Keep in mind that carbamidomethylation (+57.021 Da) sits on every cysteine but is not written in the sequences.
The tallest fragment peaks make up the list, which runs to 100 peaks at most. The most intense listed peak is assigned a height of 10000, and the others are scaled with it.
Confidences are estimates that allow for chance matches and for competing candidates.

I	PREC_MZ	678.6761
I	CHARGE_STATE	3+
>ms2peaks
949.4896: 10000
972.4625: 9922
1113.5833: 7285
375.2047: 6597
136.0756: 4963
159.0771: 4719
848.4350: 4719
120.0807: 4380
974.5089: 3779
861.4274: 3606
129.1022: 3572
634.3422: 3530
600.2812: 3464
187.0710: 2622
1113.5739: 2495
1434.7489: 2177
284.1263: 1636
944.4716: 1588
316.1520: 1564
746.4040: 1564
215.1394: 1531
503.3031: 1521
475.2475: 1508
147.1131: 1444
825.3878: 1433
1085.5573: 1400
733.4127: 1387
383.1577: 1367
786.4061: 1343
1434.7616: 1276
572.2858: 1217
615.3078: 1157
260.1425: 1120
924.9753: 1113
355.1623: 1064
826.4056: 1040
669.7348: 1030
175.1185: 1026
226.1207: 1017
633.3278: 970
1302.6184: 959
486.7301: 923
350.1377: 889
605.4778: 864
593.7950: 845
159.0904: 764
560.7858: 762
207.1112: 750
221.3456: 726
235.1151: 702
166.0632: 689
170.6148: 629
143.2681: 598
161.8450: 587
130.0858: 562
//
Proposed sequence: DAYIHPQFITDVMKPMK (confidence 99%)
PTMs: none | Elemental formula: C93H144N22O25S2 | Precursor error: -2.4 ppm | Explained intensity: 68% | Cleavages seen: 13 of 16 | Neutral mass: 2033.006 Da | Order taken from the database: D1-A2, P6-Q7, P15-M16
Assignments: y1 147.11 | y3 375.20 | y4 503.30 | y5 634.34 | y6 733.41 | y7 848.44 | y8 949.49 | y8²⁺ 475.25 | y12 1434.75 | y13²⁺ 786.41 | b2 187.07 | b3 350.14 | b5 600.28 | b7 825.39 | b8 972.46 | b8²⁺ 486.73 | b9 1085.56 | b10²⁺ 593.80 | b16²⁺ 944.47 | y1-H2O 129.10 | y1-NH3 130.09 | y2-H2O 260.14 | a2 159.08 | a5 572.29 | int. IT 215.14 | int. PQ 226.12 | int. TDV 316.15 | immonium F 120.08 | immonium Y 136.08

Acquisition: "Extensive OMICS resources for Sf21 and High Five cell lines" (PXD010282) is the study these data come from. Organisms in this study: Spodoptera frugiperda and Trichoplusia ni. Conditions of this sample: strain: High Five; material: cells; extract: tryptic peptides, high pH reversed-phase prefractionated; method: MaxQuant Andromeda peak list, HCD FTMS. Protease: trypsin. These are deconvoluted peaks, so an ion of higher charge, the precursor included, can appear at its 1+ m/z.